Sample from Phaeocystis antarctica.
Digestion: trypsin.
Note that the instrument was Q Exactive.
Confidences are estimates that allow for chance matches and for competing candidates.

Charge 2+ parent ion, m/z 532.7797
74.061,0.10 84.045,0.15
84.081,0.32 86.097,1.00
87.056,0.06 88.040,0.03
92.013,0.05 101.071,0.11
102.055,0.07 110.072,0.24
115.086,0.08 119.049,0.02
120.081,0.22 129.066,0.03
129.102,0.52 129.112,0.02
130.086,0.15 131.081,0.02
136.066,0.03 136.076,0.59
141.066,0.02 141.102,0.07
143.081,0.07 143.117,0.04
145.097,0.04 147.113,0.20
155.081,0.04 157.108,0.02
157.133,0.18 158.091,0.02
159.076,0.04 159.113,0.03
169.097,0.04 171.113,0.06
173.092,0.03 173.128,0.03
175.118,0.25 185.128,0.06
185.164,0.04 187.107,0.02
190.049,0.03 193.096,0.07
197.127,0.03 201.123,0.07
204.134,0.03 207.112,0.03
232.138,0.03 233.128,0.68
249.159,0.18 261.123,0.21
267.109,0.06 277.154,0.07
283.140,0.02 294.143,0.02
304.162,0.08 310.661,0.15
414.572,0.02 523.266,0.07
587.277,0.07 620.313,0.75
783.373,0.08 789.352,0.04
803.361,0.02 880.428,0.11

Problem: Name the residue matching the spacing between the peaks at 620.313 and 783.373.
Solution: A difference of 163.060 is observed; it matches tyrosine (Y), residue mass 163.063.

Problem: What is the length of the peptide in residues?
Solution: Length: 9 residues.

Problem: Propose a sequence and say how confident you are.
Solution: LAPYPANYR (0.98)

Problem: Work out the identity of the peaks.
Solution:
86.097	L/I immonium
87.056	N immonium
129.112	R immonium
136.076	Y immonium
141.102	int(AP-CO)
157.108	y_1-H2O
157.133	a_2
158.091	y_1-NH3
169.097	int(AP)
175.118	y_1
185.128	b_2
233.128	int(PY-CO)
261.123	int(PY)
283.140	int(PAN)
310.661	y_5 2+
523.266	y_4
620.313	y_5
783.373	y_6
880.428	y_7

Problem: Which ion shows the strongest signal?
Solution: m/z 86.097, ion L/I immonium, the immonium ion of leucine or isoleucine.

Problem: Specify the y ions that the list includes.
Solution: y1, y4, y5, y6 and y7.

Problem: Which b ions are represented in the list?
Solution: b2.

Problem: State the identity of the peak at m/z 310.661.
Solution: The ion observed at m/z 310.661 is y_5 2+. It represents the last 5 residues (PANYR), charge 2+.